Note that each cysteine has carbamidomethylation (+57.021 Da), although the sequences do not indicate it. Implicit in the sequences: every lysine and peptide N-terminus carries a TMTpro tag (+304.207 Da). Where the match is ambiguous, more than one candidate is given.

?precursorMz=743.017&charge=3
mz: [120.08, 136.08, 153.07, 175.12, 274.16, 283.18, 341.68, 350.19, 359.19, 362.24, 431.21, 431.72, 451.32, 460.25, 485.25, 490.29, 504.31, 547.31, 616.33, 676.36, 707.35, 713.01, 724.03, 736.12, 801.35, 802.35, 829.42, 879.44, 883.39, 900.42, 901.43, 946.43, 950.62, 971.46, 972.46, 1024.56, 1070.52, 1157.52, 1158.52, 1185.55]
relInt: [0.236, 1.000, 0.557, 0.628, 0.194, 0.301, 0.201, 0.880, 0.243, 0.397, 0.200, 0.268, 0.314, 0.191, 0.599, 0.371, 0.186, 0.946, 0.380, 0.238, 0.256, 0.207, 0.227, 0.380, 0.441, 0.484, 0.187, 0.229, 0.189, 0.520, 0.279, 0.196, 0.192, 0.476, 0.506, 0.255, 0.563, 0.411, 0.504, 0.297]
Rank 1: GQGCTAYDVAVNSDFYR, 0.99
Formula: C90[13C]7H144N24[15N]2O32S; Matched intensity: 57%; Bonds covered: 12 of 16; Source protein: PIH1 domain-containing protein 1 (PIH1D1, Q9NWS0); Protein positions: 114-130; Precursor neutral mass: 2226.029 Da
Peak annotations:
120.08  imm F
136.08  imm Y
175.12  y1
362.24  b1
485.25  y3
490.29  b2
547.31  b3
707.35  b4
801.35  y6
879.44  b6
883.39  y7-NH3
900.42  y7
971.46  y8
972.46  y8 13C
1070.52  y9
1157.52  b8
1158.52  b8 13C
1185.55  y10

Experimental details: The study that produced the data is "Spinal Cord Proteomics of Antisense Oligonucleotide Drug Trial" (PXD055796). The sample was prepared from Homo sapiens. Sample details: run type: fraction series; material: spinal cord tissue; extract: high-pH reversed-phase peptide fraction; fraction: 60. The proteins were cleaved with trypsin. Mass spectrometer: Orbitrap Astral. Fragmentation method: HCD.